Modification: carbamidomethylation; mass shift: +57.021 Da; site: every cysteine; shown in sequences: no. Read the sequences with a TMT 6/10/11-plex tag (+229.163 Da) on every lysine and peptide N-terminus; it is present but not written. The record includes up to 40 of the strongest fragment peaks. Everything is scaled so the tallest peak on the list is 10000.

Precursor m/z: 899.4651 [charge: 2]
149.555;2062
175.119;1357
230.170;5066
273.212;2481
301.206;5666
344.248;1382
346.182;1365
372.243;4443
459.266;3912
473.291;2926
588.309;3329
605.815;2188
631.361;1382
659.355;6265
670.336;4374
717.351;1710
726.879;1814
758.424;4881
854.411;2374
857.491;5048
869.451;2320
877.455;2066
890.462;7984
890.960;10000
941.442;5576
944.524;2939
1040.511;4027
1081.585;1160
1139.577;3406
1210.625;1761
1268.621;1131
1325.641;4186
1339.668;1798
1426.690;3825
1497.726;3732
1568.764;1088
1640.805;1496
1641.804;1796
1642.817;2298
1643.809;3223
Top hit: AATGEVVSHEELGGGR (99%)
Modifications: only the fixed ones
Calculated monoisotopic mass: 1796.9220 Da
Cleavages seen: 13 of 15
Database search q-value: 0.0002
Source protein: methylcrotonoyl-CoA carboxylase (CTHT_0013320, G0S1E6)
Location: 308-323
Precursor neutral mass: 1796.916 Da
Order not fixed by the main ion series: none
Fragment ions:
| m/z | ion |
|---|---|
| 175.119 | y1 |
| 346.182 | y4 |
| 459.266 | y5 |
| 588.309 | y6 |
| 717.351 | y7 |
| 854.411 | y8 |
| 941.442 | y9 |
| 1040.511 | y10 |
| 1139.577 | y11 |
| 1268.621 | y12 |
| 1325.641 | y13 |
| 1426.690 | y14 |
| 1497.726 | y15 |
| 301.206 | b1 |
| 372.243 | b2 |
| 473.291 | b3 |
| 659.355 | b5 |
| 758.424 | b6 |
| 857.491 | b7 |
| 944.524 | b8 |
| 1081.585 | b9 |
| 1210.625 | b10 |
| 605.815 | b10++ |
| 1339.668 | b11 |
| 670.336 | b11++ |
| 726.879 | b12++ |
| 273.212 | a1 |
| 344.248 | a2 |
| 631.361 | a5 |
| 890.462 | p-H2O++ |
| 890.960 | p-NH3++ |
| 230.170 | cleaved tag |

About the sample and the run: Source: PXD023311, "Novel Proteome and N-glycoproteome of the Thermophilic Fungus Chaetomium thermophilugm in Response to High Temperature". The analysed material came from Thermochaetoides thermophila. Recorded for this sample: strain: CGMCC 3.17990; material: mycelium; medium: CCM medium; time: 3 days growth; temperature: 30, 50 and 55 °C mixed in one TMT set; fraction: 3. Digest: trypsin. Which instrument and fragmentation? Q Exactive Plus and HCD.